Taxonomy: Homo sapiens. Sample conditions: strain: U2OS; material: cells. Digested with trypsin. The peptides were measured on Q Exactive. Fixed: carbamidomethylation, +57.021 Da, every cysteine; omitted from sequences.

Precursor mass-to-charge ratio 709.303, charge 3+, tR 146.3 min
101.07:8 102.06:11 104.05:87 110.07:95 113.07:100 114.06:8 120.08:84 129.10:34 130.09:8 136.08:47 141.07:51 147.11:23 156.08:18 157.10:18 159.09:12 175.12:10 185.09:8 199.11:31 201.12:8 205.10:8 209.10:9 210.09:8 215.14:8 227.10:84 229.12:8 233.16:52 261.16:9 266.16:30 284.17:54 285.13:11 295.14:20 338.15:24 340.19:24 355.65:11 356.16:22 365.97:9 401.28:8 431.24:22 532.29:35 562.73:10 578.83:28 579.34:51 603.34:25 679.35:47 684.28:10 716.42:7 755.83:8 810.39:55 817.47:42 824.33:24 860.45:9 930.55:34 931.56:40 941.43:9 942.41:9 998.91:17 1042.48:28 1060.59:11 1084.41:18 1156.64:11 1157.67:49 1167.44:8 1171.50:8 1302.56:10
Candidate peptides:
1. [+43.0058]-PSQMEHAMETMMFTFHK (0.75)
Neutral mass: 2124.887 Da
Peaks accounted for:
101.07 8 imm(Q)
102.06 11 imm(E)
104.05 87 imm(M)
110.07 95 imm(H)
113.07 100 a1
114.06 8 ?
120.08 84 imm(F)
129.10 34 y1-H2O
130.09 8 y1-NH3
136.08 47 ?
141.07 51 b1
147.11 23 y1
156.08 18 ?
157.10 18 ?
159.09 12 ?
175.12 10 ?
185.09 8 ?
199.11 31 ?
201.12 8 ?
205.10 8 ?
209.10 9 internal-HA
210.09 8 b2-H2O
215.14 8 ?
227.10 84 ?
229.12 8 ?
233.16 52 ?
261.16 9 ?
266.16 30 y2-H2O
284.17 54 y2
285.13 11 internal-FH
295.14 20 ?
338.15 24 b3-H2O
340.19 24 y5(2+)
355.65 11 ?
356.16 22 b3
365.97 9 ?
401.28 8 ?
431.24 22 y3
532.29 35 y4
562.73 10 ?
578.83 28 ?
579.34 51 ?
603.34 25 ?
679.35 47 y5
684.28 10 ?
716.42 7 ?
755.83 8 y12(2+)
810.39 55 y6
817.47 42 ?
824.33 24 b7
860.45 9 ?
930.55 34 ?
931.56 40 ?
941.43 9 y7
942.41 9 ?
998.91 17 ?
1042.48 28 y8
1060.59 11 ?
1084.41 18 b9
1156.64 11 ?
1157.67 49 ?
1167.44 8 b10-H2O
1171.50 8 ?
1302.56 10 y10